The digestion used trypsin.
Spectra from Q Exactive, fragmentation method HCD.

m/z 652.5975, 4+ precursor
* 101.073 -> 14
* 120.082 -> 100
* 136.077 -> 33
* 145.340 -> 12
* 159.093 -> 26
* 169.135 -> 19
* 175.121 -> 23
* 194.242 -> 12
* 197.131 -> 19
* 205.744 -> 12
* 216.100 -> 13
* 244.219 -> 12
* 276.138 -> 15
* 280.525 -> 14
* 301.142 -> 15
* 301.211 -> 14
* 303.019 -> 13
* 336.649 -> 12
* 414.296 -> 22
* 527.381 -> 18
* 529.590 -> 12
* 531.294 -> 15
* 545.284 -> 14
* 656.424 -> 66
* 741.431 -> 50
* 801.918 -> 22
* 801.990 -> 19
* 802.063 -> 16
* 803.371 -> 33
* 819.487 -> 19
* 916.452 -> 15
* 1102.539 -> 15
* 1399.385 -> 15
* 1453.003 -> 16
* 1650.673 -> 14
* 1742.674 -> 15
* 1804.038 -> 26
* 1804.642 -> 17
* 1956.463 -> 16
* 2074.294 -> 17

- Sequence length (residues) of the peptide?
  19 residues in total.

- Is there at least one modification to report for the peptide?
  Yes, the following: a TMT 6/10/11-plex tag on the N-terminus.

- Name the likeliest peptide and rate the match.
  [+229.1629]-ALLEYFQPVSQWLEEQNQR [high, 99%]

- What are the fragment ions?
  y1 at 175.121, y4 at 545.284, y6 at 803.371, y7 at 916.452, y8 at 1102.539, b1 at 301.211, b2 at 414.296, b3 at 527.381, b4 at 656.424, b5 at 819.487, PV-28 internal at 169.135, PV internal at 197.131, SQ internal at 216.100, FQ internal at 276.138, imm Q at 101.073, imm F at 120.082, imm Y at 136.077, imm W at 159.093

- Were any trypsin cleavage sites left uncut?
  Zero.

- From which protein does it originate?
  Angiotensin-converting enzyme (Ace, P09470, Mus musculus), residues 603 to 621 (shared; other genes: 1).

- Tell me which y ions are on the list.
  y1, y4, y6, y7 and y8.

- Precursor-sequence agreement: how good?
  Calculated m/z: 652.5906; error: +10.6 ppm.